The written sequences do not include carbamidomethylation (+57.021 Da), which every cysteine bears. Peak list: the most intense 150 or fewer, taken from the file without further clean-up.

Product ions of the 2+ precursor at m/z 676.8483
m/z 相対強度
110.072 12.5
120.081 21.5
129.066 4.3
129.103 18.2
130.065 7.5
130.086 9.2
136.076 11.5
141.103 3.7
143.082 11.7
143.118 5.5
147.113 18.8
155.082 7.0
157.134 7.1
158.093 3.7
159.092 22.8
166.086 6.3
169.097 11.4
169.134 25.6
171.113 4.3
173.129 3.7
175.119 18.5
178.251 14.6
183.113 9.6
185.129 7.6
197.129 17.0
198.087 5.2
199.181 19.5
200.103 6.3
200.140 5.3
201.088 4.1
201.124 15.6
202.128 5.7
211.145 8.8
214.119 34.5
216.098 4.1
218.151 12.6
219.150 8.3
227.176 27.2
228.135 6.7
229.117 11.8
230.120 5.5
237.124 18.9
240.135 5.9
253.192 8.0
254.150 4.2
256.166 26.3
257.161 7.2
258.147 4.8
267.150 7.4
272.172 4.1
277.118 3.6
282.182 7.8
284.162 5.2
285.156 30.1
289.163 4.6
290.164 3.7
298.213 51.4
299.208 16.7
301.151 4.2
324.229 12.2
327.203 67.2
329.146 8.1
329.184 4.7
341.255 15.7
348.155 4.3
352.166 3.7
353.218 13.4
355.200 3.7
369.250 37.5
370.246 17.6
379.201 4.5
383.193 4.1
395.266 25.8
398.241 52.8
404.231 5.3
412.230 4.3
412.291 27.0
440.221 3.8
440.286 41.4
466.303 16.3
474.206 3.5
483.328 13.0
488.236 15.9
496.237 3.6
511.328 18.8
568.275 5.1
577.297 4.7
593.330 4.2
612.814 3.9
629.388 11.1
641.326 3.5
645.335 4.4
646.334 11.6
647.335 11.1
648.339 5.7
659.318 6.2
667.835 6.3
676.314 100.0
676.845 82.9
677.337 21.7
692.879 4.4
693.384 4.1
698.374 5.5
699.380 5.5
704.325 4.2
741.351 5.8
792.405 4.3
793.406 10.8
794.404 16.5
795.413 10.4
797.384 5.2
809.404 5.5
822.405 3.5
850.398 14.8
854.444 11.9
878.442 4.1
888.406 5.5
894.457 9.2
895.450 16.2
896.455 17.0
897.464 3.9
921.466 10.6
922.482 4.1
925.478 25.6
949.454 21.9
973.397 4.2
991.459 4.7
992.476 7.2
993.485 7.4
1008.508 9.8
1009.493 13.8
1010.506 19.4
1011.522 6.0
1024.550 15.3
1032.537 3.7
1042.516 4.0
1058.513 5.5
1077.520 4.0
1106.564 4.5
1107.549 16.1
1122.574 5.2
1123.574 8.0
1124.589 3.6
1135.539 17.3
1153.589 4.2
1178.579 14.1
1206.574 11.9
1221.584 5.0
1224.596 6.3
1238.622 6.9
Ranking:
1) AGAEVALSEVWAK with a sodium ion in place of a proton (+21.982 Da) (unlocalised) 90%
Precursor neutral mass: 1351.682 Da
Fragment matches: 129.066 b2, 129.103 y1-H2O, 130.086 y1-NH3, 147.113 y1, 159.092 Imm-W, 200.103 b3, 200.140 y2-H2O, 201.124 y2-NH3, 202.128 y2-NH3 iso1, 218.151 y2, 301.151 a4, 329.146 b4, 404.231 y3, 577.297 y10++, 612.814 y11++, 641.326 y12++, 667.835 precursor-H2O++, 676.845 precursor++, 699.380 b8, 741.351 y6, 850.398 b9, 854.444 y7, 921.466 a10, 925.478 y8, 949.454 b10, 1024.550 y9, 1107.549 a11, 1135.539 b11, 1153.589 y10, 1178.579 a12, 1206.574 b12

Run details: Material from Moorella thermoacetica ATCC 39073 was analysed. The sample: strain: ATCC 39073. The sample was digested using trypsin. Fragmentation by HCD; spectra measured on Orbitrap Fusion Lumos.